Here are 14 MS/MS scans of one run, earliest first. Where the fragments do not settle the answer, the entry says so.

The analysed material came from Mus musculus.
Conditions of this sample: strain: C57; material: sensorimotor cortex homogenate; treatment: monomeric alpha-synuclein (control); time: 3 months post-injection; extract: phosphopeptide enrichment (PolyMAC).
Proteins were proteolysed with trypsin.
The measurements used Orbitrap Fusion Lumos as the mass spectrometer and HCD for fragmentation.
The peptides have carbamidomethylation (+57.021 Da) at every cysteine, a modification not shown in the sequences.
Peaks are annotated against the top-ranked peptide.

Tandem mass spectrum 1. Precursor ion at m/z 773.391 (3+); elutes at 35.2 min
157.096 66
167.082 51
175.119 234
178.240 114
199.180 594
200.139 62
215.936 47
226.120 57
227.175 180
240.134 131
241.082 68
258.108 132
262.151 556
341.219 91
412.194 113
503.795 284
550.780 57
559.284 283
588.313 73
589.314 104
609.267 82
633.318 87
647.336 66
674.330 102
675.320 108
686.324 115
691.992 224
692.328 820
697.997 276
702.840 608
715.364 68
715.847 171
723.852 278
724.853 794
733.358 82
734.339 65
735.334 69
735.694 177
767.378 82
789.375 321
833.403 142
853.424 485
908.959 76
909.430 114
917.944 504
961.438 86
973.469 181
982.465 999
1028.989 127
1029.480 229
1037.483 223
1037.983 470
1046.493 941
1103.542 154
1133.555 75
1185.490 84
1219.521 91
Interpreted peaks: 175.119 is y1 +R, 262.151 is y2 +S, 633.318 is y5 +ELE, 833.403 is y7 +AE, 559.284 is y9++ +QR, 674.330 is y11++ +TE, 724.853 is y12++ +T, 789.375 is y13++ +E, 853.424 is y14++ +K, 917.944 is y15++ +E, 982.465 is y16++ +E, 1046.493 is y17++ +Q, 697.997 is y17+++, 735.694 is y18+++ +I, 227.175 is b2 +LI, 715.847 is y12-H2O++, 909.430 is y15-NH3++, 1037.483 is y17-H2O++, 1037.983 is y17-NH3++, 199.180 is a2, 767.378 is precursor-H2O+++, 258.108 is int(QE)
Match: LIQEEKETTEQRAEELESR (confidence 99%)

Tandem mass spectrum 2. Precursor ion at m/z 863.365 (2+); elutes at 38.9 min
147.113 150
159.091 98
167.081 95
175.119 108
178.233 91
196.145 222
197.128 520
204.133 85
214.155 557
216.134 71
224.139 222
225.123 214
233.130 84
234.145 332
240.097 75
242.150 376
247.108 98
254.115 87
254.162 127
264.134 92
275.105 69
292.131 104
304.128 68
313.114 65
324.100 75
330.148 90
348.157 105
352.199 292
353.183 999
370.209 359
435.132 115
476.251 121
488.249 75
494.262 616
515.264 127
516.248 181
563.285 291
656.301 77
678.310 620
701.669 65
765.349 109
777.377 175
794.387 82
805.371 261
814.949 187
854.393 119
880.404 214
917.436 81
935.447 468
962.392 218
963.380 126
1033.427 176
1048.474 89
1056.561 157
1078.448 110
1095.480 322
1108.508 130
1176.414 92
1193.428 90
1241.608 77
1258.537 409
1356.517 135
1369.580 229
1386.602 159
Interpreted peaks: 147.113 is y1 +K, 234.145 is y2 +S, 494.262 is y4 +PY, 962.392 is y8, 1033.427 is y9 +A, 1356.517 is y11 +YC, 242.150 is b2 +QL, 370.209 is b3 +Q, 216.134 is y2-H2O, 476.251 is y4-H2O, 563.285 is y5-H3PO4, 678.310 is y6-H3PO4, 777.377 is y7-H3PO4, 935.447 is y9-H3PO4, 1095.480 is y10-H3PO4, 1258.537 is y11-H3PO4, 1386.602 is y12-H3PO4, 224.139 is b2-H2O, 225.123 is b2-NH3, 352.199 is b3-H2O, 353.183 is b3-NH3, 515.264 is b4-H2O, 516.248 is b4-NH3, 214.155 is a2, 264.134 is int(QY-CO), 292.131 is int(QY), 324.100 is int(YC), 348.157 is int(PYS)
Match: QLQYCASVDS(+79.97)PYSK (confidence 99%)

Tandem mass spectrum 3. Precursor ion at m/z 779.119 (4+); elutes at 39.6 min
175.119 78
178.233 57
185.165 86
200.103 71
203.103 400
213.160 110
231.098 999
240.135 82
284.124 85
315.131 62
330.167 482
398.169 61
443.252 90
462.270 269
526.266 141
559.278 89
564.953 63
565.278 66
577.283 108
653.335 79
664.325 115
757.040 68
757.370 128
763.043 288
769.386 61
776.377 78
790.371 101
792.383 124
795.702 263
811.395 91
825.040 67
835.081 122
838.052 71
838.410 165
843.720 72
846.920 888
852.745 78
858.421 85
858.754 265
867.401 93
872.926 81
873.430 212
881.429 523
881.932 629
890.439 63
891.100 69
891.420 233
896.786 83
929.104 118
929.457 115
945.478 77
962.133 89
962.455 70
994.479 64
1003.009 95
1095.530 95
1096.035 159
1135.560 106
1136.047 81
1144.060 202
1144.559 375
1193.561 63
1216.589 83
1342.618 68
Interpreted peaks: 175.119 is y1 +R, 462.270 is y4 +SLS, 664.325 is y6 +SD, 1342.618 is y12, 846.920 is y15++ +PPR, 564.953 is y15+++, 994.479 is y17++ +KS(+79.97), 795.702 is y21+++, 843.720 is y23+++ +GS, 867.401 is y24+++ +A, 231.098 is b2 +TE, 330.167 is b3 +V, 443.252 is b4 +L, 559.278 is y5-H2O, 838.410 is y15-NH3++, 881.429 is y16-H3PO4++, 945.478 is y17-H3PO4++, 1095.530 is y20-H3PO4++, 1144.060 is y21-H3PO4++, 1216.589 is b23-H2O++, 203.103 is a2, 185.165 is int(VL-CO), 200.103 is int(AAG), 213.160 is int(VL), 284.124 is int(PGE), 398.169 is int(PGEN), 526.266 is int(PGENK), 881.932 is y16-H3PO4++ M+1, 1096.035 is y20-H3PO4++ M+1, 1144.559 is y21-H3PO4++ M+1
Match: TEVLAAGSPGENKS(+79.97)PPRPCGLNHSDSLSR (confidence 99%)

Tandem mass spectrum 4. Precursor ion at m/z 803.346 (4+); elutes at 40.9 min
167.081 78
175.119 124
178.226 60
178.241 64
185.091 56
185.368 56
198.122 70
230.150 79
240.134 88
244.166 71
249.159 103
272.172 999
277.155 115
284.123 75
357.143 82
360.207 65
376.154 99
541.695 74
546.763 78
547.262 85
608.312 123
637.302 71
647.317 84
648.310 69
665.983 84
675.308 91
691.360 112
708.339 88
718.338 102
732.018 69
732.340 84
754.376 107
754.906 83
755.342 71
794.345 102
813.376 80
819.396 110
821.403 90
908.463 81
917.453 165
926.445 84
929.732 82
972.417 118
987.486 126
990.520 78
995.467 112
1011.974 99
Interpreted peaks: 175.119 is y1 +R, 272.172 is y2 +P, 647.317 is y5 +PYD, 718.338 is y6 +A, 819.396 is y7 +T, 987.486 is y9 +PA, 926.445 is b9, 708.339 is b7-H2O, 995.467 is b10-H3PO4, 546.763 is b11-H3PO4++, 240.134 is int(PAA), 357.143 is int(PSGD), 547.262 is b11-H3PO4++ M+1
Match: AAKPCPTEAS(+79.97)PPAAS(+79.97)PSGDSSPPATAPYDPR (confidence 35%); alternatively AAKPCPTEAS(+79.97)PPAASPSGDSS(+79.97)PPATAPYDPR (confidence 30%); alternatively AAKPCPTEAS(+79.97)PPAASPSGDS(+79.97)SPPATAPYDPR (confidence 10%); alternatively AAKPCPTEAS(+79.97)PPAASPS(+79.97)GDSSPPATAPYDPR (confidence 5%)

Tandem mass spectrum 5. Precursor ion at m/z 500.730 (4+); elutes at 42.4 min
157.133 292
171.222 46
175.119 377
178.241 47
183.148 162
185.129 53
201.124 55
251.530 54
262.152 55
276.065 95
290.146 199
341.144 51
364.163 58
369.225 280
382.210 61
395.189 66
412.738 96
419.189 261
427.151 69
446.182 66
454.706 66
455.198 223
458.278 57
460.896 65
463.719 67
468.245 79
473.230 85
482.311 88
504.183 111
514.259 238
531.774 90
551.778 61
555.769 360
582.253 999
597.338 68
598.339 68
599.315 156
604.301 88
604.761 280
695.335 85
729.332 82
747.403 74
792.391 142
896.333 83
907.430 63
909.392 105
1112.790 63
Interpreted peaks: 175.119 is y1 +R, 290.146 is y2 +D, 419.189 is y3 +E, 582.253 is y4 +Y, 695.335 is y5 +I, 792.391 is y6 +P, 185.129 is b2 +AL, 604.761 is b10++, 382.210 is b4-H3PO4, 555.769 is b10-H3PO4++, 604.301 is b11-H3PO4++, 157.133 is a2, 364.163 is int(PEH), 729.332 is int(PEHHID)
Match: ALQS(+79.97)PEHHIDPIYEDR (confidence 99%)

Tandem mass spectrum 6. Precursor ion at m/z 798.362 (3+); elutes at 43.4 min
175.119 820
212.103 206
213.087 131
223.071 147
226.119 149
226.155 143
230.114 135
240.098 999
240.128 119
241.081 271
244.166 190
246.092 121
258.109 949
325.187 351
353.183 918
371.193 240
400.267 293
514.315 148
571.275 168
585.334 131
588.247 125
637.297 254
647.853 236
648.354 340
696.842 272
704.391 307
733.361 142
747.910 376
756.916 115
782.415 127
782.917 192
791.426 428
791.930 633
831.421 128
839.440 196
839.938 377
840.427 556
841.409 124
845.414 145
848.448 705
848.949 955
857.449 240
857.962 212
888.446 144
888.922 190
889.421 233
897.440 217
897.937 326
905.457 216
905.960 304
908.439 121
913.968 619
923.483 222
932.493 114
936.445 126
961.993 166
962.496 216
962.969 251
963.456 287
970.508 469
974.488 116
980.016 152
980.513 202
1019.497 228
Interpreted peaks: 175.119 is y1 +R, 400.267 is y3 +PK, 514.315 is y4 +N, 258.109 is b2 +EQ, 371.193 is b3 +L, 756.916 is y15-H3PO4++, 897.440 is y17-H3PO4++, 1019.497 is y19-H3PO4++, 240.098 is b2-H2O, 241.081 is b2-NH3, 353.183 is b3-H2O, 230.114 is a2, 897.937 is y17-H3PO4++ M+1
Match: EQLMNS(+79.97)S(+79.97)LGSGTASLRSNPKR (confidence 60%); alternatively EQLMNS(+79.97)SLGS(+79.97)GTASLRSNPKR (confidence 5%)

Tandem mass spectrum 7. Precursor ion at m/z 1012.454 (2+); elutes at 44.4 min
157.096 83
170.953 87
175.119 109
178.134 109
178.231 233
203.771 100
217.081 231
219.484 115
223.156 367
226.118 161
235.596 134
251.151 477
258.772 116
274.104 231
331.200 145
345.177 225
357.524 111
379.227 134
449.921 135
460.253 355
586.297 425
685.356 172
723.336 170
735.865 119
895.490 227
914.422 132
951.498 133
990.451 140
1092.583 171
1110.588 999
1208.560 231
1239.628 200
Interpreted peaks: 175.119 is y1 +R, 460.253 is y4 +PST, 1208.560 is y11, 217.081 is b2 +SE, 274.104 is b3 +G, 586.297 is y6-H3PO4, 685.356 is y7-H3PO4, 1110.588 is y11-H3PO4, 1239.628 is y12-H3PO4, 157.096 is int(GV), 226.118 is int(PQ)
Match: SEGVQDAEPQSLVGS(+79.97)PSTR (confidence 90%)

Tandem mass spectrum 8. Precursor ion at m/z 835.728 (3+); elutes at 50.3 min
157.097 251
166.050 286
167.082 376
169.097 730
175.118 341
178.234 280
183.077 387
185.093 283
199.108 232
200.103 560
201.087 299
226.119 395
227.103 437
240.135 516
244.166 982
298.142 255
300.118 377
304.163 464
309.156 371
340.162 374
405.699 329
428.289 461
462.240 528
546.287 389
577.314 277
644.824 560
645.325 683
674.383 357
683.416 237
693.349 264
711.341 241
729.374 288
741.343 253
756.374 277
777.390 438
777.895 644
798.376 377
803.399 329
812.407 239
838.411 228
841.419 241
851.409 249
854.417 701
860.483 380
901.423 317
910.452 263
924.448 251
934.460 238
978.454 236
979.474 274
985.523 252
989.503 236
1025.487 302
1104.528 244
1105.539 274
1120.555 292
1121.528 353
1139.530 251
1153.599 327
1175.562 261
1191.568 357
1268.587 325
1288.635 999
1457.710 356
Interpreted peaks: 175.118 is y1 +R, 304.163 is y2 +E, 546.287 is y4 +IE, 674.383 is y5 +K, 860.483 is y7 +SV, 1191.568 is y10 +SDE, 1288.635 is y11 +P, 644.824 is y11++, 777.390 is y14++ +PPA, 711.341 is b6-NH3, 854.417 is b8-H3PO4, 300.118 is int(PSD), 340.162 is int(PNQ), 428.289 is int(SVKI), 645.325 is y11++ M+1, 777.895 is y14++ M+1
Match: IPNQFQGS(+79.97)PPAPSDESVKIEER (confidence 90%)

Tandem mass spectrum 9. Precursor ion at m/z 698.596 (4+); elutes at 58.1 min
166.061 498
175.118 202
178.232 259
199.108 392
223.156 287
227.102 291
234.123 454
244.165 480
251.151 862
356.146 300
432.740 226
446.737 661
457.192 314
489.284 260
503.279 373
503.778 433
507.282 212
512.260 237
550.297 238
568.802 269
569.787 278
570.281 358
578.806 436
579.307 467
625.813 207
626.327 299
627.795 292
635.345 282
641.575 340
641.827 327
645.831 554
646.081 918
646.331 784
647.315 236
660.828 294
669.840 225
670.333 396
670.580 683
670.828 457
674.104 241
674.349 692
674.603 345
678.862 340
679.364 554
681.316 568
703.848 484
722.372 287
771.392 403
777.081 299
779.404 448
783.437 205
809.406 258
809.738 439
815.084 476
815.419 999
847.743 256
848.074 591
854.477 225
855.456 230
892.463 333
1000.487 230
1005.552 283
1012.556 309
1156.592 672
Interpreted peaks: 244.165 is y2 +PK, 681.316 is y5 +RS(+79.97)N, 627.795 is y12++, 809.406 is y22+++, 847.743 is y23+++ +D, 251.151 is b2 +IH, 892.463 is b7, 446.737 is b7++, 1005.552 is b8 +L, 503.279 is b8++, 568.802 is b9++ +M, 625.813 is b10++ +N, 783.437 is y7-H3PO4, 854.477 is y8-H3PO4, 1012.556 is y10-H3PO4, 550.297 is y11-H3PO4++, 1156.592 is y12-H3PO4, 578.806 is y12-H3PO4++, 635.345 is y13-H3PO4++, 678.862 is y14-H3PO4++, 722.372 is y15-H3PO4++, 779.404 is y16-H3PO4++, 660.828 is b11-NH3++, 703.848 is b12-H2O++, 223.156 is a2, 674.104 is precursor-H3PO4++++, 503.778 is b8++ M+1, 579.307 is y12-H3PO4++ M+1, 674.349 is precursor-H3PO4++++ M+1, 674.603 is precursor-H3PO4++++ M+2, 679.364 is y14-H3PO4++ M+1, 809.738 is y22+++ M+1, 848.074 is y23+++ M+1
Match: IHDLREQLMNSSLGSGTASLRS(+79.97)NPK (confidence 60%); alternatively IHDLREQLMNSSLGSGTAS(+79.97)LRSNPK (confidence 30%)

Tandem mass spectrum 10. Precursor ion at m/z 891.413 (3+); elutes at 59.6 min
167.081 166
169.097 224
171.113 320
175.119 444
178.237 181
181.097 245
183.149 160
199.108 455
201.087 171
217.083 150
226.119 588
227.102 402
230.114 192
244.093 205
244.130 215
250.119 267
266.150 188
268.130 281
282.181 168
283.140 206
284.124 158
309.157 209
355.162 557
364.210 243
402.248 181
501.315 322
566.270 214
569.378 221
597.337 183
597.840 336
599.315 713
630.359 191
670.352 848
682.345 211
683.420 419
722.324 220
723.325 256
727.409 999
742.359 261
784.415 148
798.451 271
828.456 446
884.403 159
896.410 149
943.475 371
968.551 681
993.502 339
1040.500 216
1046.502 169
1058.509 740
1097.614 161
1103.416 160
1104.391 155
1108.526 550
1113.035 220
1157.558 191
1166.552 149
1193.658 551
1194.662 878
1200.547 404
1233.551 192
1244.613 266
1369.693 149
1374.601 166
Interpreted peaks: 175.119 is y1 +R, 569.378 is y5, 683.420 is y6 +N, 798.451 is y7 +D, 968.551 is y9 +GL, 1193.658 is y11 +PQ, 597.337 is y11++, 230.114 is b2 +TQ, 566.270 is b5 +AQH, 1103.416 is b10, 283.140 is b3-H2O, 284.124 is b3-NH3, 722.324 is b7-H3PO4, 282.181 is int(PAL)
Match: TQAQHSS(+79.97)PGEMASSPQGLDNPALLR (confidence 65%); alternatively TQAQHS(+79.97)SPGEMASSPQGLDNPALLR (confidence 25%)

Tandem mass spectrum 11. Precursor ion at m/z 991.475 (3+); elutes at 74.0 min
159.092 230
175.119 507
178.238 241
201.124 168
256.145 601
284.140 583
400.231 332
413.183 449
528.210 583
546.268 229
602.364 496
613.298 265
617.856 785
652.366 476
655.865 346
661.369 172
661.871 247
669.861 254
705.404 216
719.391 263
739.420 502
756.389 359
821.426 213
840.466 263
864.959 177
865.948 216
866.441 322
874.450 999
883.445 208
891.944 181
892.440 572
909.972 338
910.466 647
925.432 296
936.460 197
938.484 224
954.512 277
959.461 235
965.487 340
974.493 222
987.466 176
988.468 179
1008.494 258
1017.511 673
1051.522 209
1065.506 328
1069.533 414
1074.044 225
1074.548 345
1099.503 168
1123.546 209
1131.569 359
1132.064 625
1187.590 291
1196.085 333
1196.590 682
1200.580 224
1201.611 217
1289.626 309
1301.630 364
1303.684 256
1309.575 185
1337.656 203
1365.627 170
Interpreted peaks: 175.119 is y1 +R, 400.231 is y4 +PAG, 617.856 is y11++, 201.124 is b2 +LS, 613.298 is b5 +PWE, 652.366 is y12-H3PO4++, 874.450 is y16-H3PO4++, 909.972 is y17-H3PO4++, 1017.511 is y19-H3PO4++, 1131.569 is y21-H3PO4++, 1196.085 is y22-H3PO4++, 1337.656 is y24-H3PO4++, 413.183 is int(PWE), 528.210 is int(PWED), 159.092 is Imm-W, 910.466 is y17-H3PO4++ M+1, 1132.064 is y21-H3PO4++ M+1, 1196.590 is y22-H3PO4++ M+1
Match: LSPWEDLSQAPTMDS(+79.97)PLEKNPRPAGR (confidence 80%); alternatively LSPWEDLSQAPT(+79.97)MDSPLEKNPRPAGR (confidence 5%)

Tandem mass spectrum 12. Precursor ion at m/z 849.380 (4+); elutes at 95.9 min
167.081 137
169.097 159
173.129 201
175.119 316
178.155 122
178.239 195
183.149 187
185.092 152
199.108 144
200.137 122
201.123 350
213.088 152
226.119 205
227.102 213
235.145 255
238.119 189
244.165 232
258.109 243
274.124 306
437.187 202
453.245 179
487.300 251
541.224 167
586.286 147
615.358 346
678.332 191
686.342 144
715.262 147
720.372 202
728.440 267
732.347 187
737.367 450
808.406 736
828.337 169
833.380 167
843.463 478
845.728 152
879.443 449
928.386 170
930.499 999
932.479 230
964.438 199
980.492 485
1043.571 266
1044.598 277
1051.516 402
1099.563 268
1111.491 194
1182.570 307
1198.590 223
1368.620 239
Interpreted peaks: 175.119 is y1 +R, 487.300 is y4 +QAI, 615.358 is y5 +Q, 728.440 is y6 +I, 843.463 is y7 +D, 930.499 is y8 +S, 1043.571 is y9 +L, 258.109 is b3-H3PO4
Match: TS(+79.97)SGSDTDIYSFHSATEQEDLLSDIQQAIR (confidence 15%); alternatively TSSGSDTDIYS(+79.97)FHSATEQEDLLSDIQQAIR (confidence 15%); alternatively TSS(+79.97)GSDTDIYSFHSATEQEDLLSDIQQAIR (confidence 10%); alternatively TSSGSDTDIYSFHS(+79.97)ATEQEDLLSDIQQAIR (confidence 10%)

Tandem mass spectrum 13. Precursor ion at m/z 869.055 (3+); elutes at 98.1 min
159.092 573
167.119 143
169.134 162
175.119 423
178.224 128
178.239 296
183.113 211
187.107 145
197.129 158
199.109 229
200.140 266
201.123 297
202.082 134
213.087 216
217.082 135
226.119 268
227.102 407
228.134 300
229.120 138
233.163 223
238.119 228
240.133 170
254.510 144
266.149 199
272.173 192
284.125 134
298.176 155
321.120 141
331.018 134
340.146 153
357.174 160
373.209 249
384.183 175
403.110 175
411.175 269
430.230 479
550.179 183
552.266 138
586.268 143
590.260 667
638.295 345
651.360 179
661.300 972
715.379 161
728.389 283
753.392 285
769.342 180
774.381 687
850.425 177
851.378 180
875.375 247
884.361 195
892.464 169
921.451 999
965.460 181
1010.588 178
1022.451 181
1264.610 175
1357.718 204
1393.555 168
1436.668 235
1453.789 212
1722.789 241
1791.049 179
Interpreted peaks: 373.209 is y3 +PEK, 187.107 is y3++, 430.230 is y4 +G, 590.260 is y5 +C, 661.300 is y6 +A, 774.381 is y7 +I, 921.451 is y8 +F, 228.134 is b2 +QV, 875.375 is b7, 1022.451 is b8 +F, 200.140 is a2, 284.125 is int(GPE), 403.110 is int(GDDD)
Match: QVMCLQDFFGDDDIFIACGPEK (confidence 90%)

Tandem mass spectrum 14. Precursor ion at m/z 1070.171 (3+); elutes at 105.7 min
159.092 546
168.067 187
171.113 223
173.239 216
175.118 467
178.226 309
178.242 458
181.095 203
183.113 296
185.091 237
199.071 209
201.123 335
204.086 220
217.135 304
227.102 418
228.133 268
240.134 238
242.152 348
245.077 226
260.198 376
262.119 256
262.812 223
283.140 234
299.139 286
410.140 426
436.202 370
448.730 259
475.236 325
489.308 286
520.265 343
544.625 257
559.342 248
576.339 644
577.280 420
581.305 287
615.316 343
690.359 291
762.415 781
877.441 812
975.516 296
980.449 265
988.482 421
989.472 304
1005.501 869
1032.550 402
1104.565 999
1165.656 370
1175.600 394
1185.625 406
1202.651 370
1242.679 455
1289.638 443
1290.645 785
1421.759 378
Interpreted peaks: 260.198 is y2 +IK, 489.308 is y4 +TQ, 576.339 is y5 +S, 762.415 is y6 +W, 877.441 is y7 +D, 1005.501 is y8 +Q, 1104.565 is y9 +V, 1175.600 is y10 +A, 1289.638 is y11 +N, 577.280 is b6, 690.359 is b7 +L, 988.482 is y8-NH3, 410.140 is int(MYD), 159.092 is Imm-W
Match: GAMGFILMYDITNEESFNAVQDWSTQIK (confidence 90%)